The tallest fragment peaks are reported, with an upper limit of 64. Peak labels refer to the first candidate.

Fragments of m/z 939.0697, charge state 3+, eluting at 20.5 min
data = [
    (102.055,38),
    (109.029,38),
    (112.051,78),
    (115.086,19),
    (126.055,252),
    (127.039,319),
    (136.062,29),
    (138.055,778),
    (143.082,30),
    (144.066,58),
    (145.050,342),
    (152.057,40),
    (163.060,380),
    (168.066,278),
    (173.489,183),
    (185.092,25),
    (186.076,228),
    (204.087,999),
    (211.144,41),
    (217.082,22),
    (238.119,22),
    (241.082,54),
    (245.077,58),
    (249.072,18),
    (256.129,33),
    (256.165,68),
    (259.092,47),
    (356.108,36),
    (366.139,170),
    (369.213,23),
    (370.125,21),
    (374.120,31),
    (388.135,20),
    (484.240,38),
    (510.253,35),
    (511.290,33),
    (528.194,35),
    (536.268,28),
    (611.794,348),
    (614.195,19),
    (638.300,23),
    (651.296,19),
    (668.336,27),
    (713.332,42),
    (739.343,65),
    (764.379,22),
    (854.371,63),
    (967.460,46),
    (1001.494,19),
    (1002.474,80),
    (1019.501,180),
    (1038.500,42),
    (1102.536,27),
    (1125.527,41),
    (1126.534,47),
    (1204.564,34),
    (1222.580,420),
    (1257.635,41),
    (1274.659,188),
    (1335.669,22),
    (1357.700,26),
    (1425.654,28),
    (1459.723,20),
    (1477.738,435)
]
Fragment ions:
mz,ion
536.268,y5
651.296,y6 +D
764.379,y7 +L
1019.501,y10 +PSA
510.253,y10(2+)
143.082,b2 +AA
256.165,b3 +I
511.290,b6 +PSA
1001.494,y10-H2O
1002.474,y10-NH3
115.086,a2
138.055,oxonium HexNAc fragment
144.066,oxonium HexNAc fragment
168.066,oxonium HexNAc-2H2O
186.076,oxonium HexNAc-H2O
204.087,oxonium HexNAc
366.139,oxonium HexHexNAc
528.194,oxonium Hex2HexNAc
1274.659,Y0
1477.738,Y1
185.092,internal-PS
211.144,internal-IP
217.082,internal-DT
238.119,internal-PSA-H2O
256.129,internal-PSA
369.213,internal-AIPS
484.240,internal-PSALD
Top candidate: AAIPSALDTN(HexNAc2Hex7)SSK
Estimated probability: 90%
Elemental formula: C111H187N17O66; Monoisotopic mass: 2814.1799 Da; Error: +2.6 ppm; Matched intensity: 54%; Cleavages seen: 5 of 12; Protein match: Galectin-3-binding protein (LGALS3BP, Q08380); Residues: 542-554; Taxon: Homo sapiens; Measured neutral mass: 2814.187 Da

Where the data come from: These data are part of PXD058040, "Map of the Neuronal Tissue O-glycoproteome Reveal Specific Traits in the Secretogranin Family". The sample originates from Homo sapiens. The sample: strain: SH-SY5Y; material: conditioned culture medium (secretome); genotype: wild type; medium: serum-free RPMI. Proteins were digested with trypsin. Spectra from Orbitrap Fusion, fragmentation method HCD.